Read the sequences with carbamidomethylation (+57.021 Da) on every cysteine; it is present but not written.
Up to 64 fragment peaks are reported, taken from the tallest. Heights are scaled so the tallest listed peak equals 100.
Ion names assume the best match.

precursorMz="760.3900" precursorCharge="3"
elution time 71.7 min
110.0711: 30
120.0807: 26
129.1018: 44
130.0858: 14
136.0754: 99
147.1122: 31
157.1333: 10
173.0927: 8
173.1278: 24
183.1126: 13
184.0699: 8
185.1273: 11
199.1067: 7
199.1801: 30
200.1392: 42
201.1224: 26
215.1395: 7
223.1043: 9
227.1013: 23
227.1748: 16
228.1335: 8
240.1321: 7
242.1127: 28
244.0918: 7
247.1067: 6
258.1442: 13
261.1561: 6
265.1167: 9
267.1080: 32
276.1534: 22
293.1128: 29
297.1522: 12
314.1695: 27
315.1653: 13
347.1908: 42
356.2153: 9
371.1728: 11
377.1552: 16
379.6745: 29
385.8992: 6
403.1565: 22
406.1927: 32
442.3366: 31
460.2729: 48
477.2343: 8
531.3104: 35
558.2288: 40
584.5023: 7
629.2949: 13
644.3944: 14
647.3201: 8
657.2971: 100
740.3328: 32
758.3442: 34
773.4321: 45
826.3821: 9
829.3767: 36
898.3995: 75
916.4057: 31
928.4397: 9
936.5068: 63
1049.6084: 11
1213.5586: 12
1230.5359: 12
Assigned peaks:
147.1122	y1
276.1534	y2
347.1908	y3
460.2729	y4
531.3104	y5
644.3944	y6
773.4321	y7
936.5068	y8
267.1080	b2
558.2288	b4
657.2971	b5
758.3442	b6
379.6745	b6(2+)
829.3767	b7
916.4057	b8
129.1018	y1-H2O
130.0858	y1-NH3
258.1442	y2-H2O
377.1552	b3-H2O
740.3328	b6-H2O
406.1927	b7-H2O(2+)
898.3995	b8-H2O
1213.5586	b11-NH3
157.1333	int LA-CO
173.0927	int TA
173.1278	int VT-CO
183.1126	int VT-H2O
185.1273	int LA
200.1392	int IN-CO
201.1224	int VT
228.1335	int IN
265.1167	int YE-CO
293.1128	int YE
297.1522	int SIN-H2O
314.1695	int ELA
315.1653	int SIN
477.2343	int YELA
110.0711	imm H
136.0754	imm Y
ID: HEQYVTASINSLYELALAEK (prob. 0.99)
Mods: none | Elemental formula: C102H159N25O34 | Theoretical neutral mass: 2278.1481 Da | Bonds covered: 14 of 19 | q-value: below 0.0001 | Protein match: Ferritin (HMPREF9195_01445, A0AA87NSR1)

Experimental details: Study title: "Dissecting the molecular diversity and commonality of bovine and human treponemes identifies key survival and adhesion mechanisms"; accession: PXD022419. The digestion used trypsin. Instrument of acquisition: Q Exactive.